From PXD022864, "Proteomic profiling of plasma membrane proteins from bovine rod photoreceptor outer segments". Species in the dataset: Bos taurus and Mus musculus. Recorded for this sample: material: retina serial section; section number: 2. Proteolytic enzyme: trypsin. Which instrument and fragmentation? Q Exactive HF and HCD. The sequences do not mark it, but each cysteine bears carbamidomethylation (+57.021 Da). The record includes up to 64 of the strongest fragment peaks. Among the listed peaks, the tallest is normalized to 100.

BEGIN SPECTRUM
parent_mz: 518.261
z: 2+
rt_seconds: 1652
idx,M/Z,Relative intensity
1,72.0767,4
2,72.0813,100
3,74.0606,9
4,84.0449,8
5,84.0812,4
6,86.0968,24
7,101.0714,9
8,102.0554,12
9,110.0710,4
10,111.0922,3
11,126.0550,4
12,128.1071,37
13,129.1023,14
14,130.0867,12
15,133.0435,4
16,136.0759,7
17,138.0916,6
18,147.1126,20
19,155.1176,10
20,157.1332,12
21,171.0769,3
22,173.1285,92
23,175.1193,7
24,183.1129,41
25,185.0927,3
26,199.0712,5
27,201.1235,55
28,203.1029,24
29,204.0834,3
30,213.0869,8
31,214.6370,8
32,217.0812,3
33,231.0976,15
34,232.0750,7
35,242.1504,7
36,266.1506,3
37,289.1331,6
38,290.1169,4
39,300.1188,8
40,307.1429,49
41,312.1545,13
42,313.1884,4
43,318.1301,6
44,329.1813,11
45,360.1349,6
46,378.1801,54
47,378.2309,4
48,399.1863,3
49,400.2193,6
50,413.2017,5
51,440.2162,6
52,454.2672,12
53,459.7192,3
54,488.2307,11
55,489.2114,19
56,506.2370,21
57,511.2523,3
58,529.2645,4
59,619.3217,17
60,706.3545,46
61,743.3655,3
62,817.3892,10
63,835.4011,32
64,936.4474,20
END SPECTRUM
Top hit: VTESIQACK (50%); else VTESLQACK (50%)
Observed mass: 1034.507 Da
Ion assignments (best match):
  147.1126 y1
  307.1429 y2
  378.1801 y3
  506.2370 y4
  619.3217 y5
  706.3545 y6
  835.4011 y7
  936.4474 y8
  201.1235 b2
  129.1023 y1-H2O
  130.0867 y1-NH3
  289.1331 y2-H2O
  290.1169 y2-NH3
  488.2307 y4-H2O
  489.2114 y4-NH3
  817.3892 y7-H2O
  459.7192 y8-H2O^2+
  183.1129 b2-H2O
  312.1545 b3-H2O
  399.1863 b4-H2O
  173.1285 a2
  199.0712 int ES-H2O
  203.1029 int TE-CO
  213.0869 int TE-H2O
  217.0812 int ES
  231.0976 int TE
  232.0750 int AC
  242.1504 int IQ
  300.1188 int TES-H2O
  313.1884 int IQA
  318.1301 int TES
  329.1813 int SIQ
  360.1349 int QAC
  400.2193 int SIQA
  72.0813 imm. V
  74.0606 imm. T
  84.0449 imm. E-H2O
  84.0812 imm. K-NH3
  86.0968 imm. L/I
  101.0714 imm. Q
  102.0554 imm. E
  133.0435 imm. C(cam)